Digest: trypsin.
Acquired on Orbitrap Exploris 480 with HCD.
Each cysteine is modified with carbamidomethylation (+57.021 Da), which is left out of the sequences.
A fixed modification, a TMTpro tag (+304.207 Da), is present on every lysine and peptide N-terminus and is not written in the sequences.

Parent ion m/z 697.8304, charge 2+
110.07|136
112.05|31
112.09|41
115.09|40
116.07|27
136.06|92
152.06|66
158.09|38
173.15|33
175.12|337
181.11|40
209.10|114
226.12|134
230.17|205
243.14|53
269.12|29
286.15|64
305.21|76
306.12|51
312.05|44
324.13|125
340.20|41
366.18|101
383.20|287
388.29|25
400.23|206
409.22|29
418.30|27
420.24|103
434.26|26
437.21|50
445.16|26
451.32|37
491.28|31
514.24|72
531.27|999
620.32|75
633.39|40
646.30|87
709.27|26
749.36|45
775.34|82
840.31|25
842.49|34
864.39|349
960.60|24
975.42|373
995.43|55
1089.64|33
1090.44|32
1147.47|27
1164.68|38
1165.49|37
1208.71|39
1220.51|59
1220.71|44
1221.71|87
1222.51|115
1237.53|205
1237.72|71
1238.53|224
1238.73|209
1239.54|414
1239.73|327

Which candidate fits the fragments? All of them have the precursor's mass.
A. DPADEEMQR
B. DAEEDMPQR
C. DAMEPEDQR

The answer is B. The b and y ion matches total 3 for A, 12 for B and 4 for C.

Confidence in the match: high, 99%
Fragment annotation: 175.12: y(1), 400.23: y(3), 531.27: y(4), 646.30: y(5), 775.34: y(6), 975.42: y(8), 420.24: b(1), 491.28: b(2), 620.32: b(3), 749.36: b(4), 864.39: b(5), 995.43: b(6), 158.09: y(1)-NH3, 286.15: y(2)-NH3, 383.20: y(3)-NH3, 514.24: y(4)-NH3, 226.12: internal PQ, 445.16: internal AEED, 112.09: imm(R-NH3), 305.21: intact tag